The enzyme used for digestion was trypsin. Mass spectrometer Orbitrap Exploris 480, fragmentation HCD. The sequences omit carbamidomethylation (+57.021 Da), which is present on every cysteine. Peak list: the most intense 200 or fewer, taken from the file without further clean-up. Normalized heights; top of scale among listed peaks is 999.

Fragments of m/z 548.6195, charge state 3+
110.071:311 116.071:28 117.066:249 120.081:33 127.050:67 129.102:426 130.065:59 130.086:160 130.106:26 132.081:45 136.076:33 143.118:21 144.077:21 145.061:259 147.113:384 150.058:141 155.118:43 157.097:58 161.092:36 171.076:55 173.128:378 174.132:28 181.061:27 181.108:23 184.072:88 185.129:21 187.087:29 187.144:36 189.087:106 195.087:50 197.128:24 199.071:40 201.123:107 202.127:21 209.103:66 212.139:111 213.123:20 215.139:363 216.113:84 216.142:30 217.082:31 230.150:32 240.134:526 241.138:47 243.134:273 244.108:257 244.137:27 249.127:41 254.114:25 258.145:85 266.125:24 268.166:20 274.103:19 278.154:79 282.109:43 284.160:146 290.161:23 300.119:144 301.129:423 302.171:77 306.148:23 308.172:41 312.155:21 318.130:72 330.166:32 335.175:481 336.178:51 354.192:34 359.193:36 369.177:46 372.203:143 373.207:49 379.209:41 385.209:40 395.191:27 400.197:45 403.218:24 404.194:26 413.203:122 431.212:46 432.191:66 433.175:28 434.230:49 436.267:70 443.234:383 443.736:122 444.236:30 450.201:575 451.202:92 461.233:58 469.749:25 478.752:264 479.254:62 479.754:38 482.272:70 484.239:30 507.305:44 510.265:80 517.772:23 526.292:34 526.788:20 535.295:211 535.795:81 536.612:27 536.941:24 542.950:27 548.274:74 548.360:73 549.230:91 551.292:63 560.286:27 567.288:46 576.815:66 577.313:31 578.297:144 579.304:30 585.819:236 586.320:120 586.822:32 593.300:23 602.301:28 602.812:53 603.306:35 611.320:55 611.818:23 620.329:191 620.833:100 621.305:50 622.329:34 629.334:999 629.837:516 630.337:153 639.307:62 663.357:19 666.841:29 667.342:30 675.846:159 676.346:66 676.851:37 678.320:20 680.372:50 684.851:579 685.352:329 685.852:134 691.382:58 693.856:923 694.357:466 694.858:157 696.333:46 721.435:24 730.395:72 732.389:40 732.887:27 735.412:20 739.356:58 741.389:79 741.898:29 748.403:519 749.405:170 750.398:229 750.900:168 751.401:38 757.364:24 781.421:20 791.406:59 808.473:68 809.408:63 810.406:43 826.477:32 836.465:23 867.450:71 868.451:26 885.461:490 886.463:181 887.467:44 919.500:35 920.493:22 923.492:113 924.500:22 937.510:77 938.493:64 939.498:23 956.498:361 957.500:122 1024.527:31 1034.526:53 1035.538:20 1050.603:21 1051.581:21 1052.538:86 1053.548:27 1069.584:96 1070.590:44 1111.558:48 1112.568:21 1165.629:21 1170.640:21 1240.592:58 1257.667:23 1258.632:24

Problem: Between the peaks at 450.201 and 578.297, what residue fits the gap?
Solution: Between the peaks lies a gap of 128.096, matching lysine (K), for which the residue mass is 128.095.

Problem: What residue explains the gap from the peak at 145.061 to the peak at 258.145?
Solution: A residue mass of 113.084, that of leucine or isoleucine (L/I), matches the observed gap of 113.084.

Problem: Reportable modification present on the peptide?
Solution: Yes (deamidation on N13).

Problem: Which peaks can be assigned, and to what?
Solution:
ion	m/z
y1+ +K	147.113
y2+ +M	278.154
y3+ +G	335.175
y4+ +N[Deamidated]	450.201
y5+ +K	578.297
y6+ +L	691.382
y7+ +G	748.403
y8+ +H	885.461
y8++	443.234
y9+ +A	956.498
y9++	478.752
y10+ +L	1069.584
y10++	535.295
y11+ +T	1170.640
y11++	585.819
y12+ +S	1257.667
y12++	629.334
y13++ +E	693.856
y14++ +L	750.398
b2+ +GS	145.061
b3+ +L	258.145
y1-H2O+	129.102
y1-NH3+	130.086
y4-H2O+	432.191
y4-NH3+	433.175
y11-H2O++	576.815
y12-H2O++	620.329
y13-H2O++	684.851
b2-H2O+	127.050
b3-H2O+	240.134
b4-H2O+	369.177
a2+	117.066
a3+	230.150
internal-ST-CO	161.092
internal-ST-H2O	171.076
internal-SL-CO	173.128
internal-AH-CO	181.108
internal-LA	185.129
internal-TL-CO	187.144
internal-ST	189.087
internal-HG	195.087
internal-TL-H2O	197.128
internal-ES-H2O	199.071
internal-SL	201.123
internal-AH	209.103
internal-TL	215.139
internal-ES	217.082
internal-LE	243.134
internal-AHG	266.125
internal-STL-H2O	284.160
internal-EST-H2O	300.119
internal-STL	302.171
internal-HGL	308.172
internal-SLE-H2O	312.155
internal-EST	318.130
internal-SLE	330.166
internal-STLA	373.207
internal-LAHG	379.209
internal-LEST	431.212
internal-HGLK	436.267
imm. H	110.071
y1-H2O+ iso1	130.106
internal-SL-CO iso1	174.132
internal-SL iso1	202.127
internal-TL iso1	216.142
b3-H2O+ iso1	241.138
internal-LE iso1	244.137
y3+ iso1	336.178
y8++ iso1	443.736
y8++ iso2	444.236
y4+ iso1	451.202
y9++ iso1	479.254
y9++ iso2	479.754
y10++ iso1	535.795
y11-H2O++ iso1	577.313
y5+ iso1	579.304
y11++ iso1	586.320
y11++ iso2	586.822
y12-H2O++ iso1	620.833
y12++ iso1	629.837
y12++ iso2	630.337
y13-H2O++ iso1	685.352
y13-H2O++ iso2	685.852
y13++ iso1	694.357
y13++ iso2	694.858
y7+ iso1	749.405
y14++ iso1	750.900
y14++ iso2	751.401
y8+ iso1	886.463
y8+ iso2	887.467
y9+ iso1	957.500
y10+ iso1	1070.590

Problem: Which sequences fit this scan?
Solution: GSLESTLAHGLKN[Deamidated]GMK
Confidence in the match: high

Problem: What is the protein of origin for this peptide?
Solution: Peripherin-2 (PRPH2, P17810), residues 124 to 139.

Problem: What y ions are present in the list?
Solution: y1, y2, y3, y4, y5, y6, y7, y8, y9, y10, y11, y12, y13 and y14.

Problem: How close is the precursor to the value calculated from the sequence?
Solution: The computed m/z is 548.6189; the error is therefore +1.1 ppm.

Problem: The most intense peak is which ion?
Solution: m/z 629.334 is labelled y12++, which refers to the last 12 residues (STLAHGLKNGMK), charge 2+.